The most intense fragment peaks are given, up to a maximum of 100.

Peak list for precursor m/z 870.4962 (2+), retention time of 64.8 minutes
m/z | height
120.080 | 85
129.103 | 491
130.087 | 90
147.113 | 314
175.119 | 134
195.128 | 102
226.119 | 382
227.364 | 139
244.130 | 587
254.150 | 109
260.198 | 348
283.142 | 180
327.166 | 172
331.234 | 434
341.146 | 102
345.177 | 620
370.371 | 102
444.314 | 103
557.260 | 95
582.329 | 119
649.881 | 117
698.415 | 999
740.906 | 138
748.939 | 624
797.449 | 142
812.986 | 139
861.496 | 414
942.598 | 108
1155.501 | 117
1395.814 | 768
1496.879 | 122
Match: DKTPDQLKEQLLALK
Certainty: secure, 99%
Formula: C77H134N20O25
Calculated monoisotopic mass: 1738.9829 Da
Precursor error: -2.9 ppm
Share of listed intensity explained: 88%
Bonds covered: 10 of 14
Measured neutral mass: 1738.978 Da
Stretches of unproven order: Q6-L7, K8-L11
Ions assigned: y1 at 147.113, y2 at 260.198, y3 at 331.234, y4 at 444.314, y8 at 942.598, y11^2+ at 649.881, y12 at 1395.814, y12^2+ at 698.415, y13 at 1496.879, y13^2+ at 748.939, y14^2+ at 812.986, b2 at 244.130, b3 at 345.177, b5 at 557.260, b13^2+ at 740.906, b14^2+ at 797.449, y1-18 at 129.103, y1-17 at 130.087, b2-18 at 226.119, b3-18 at 327.166, precursor-18^2+ at 861.496, internal PDQ at 341.146, internal PDQLK at 582.329

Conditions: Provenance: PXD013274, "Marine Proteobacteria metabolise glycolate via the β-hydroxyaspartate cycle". The sample originates from Paracoccus denitrificans PD1222. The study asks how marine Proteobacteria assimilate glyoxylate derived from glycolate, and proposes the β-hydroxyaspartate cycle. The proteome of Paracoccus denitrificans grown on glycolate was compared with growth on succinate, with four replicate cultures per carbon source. Sample details: strain: PD1222; material: cells; time: mid-exponential phase; extract: SDS lysate, tryptic peptides (SP3). Cleavage enzyme: trypsin. Analysis was carried out on Q Exactive.